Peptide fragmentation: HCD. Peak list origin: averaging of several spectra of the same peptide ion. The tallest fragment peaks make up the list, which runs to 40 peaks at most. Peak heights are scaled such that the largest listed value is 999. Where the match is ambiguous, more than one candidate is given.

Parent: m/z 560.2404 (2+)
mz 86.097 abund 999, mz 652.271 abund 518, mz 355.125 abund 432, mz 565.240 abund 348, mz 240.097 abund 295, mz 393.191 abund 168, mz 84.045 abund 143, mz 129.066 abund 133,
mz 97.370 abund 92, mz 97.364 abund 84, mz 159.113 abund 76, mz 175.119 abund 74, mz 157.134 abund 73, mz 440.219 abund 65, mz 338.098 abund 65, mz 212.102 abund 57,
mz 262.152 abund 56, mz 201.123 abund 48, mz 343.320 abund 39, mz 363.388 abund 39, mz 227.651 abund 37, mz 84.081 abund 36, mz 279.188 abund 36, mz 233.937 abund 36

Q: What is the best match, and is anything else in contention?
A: Q(-17.03)QDLSGDMSR (0.99)

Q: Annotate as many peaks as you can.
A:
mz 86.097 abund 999 immonium L/I, mz 652.271 abund 518 y_6, mz 355.125 abund 432 b_3, mz 565.240 abund 348 y_5, mz 240.097 abund 295 b_2, mz 393.191 abund 168 y_3, mz 84.045 abund 143 a_1, mz 129.066 abund 133 n/a,
mz 97.370 abund 92 n/a, mz 97.364 abund 84 n/a, mz 159.113 abund 76 n/a, mz 175.119 abund 74 y_1, mz 157.134 abund 73 n/a, mz 440.219 abund 65 n/a, mz 338.098 abund 65 b_3-NH3, mz 212.102 abund 57 a_2,
mz 262.152 abund 56 y_2, mz 201.123 abund 48 internal LS, mz 343.320 abund 39 n/a, mz 363.388 abund 39 n/a, mz 227.651 abund 37 n/a, mz 84.081 abund 36 n/a, mz 279.188 abund 36 n/a, mz 233.937 abund 36 n/a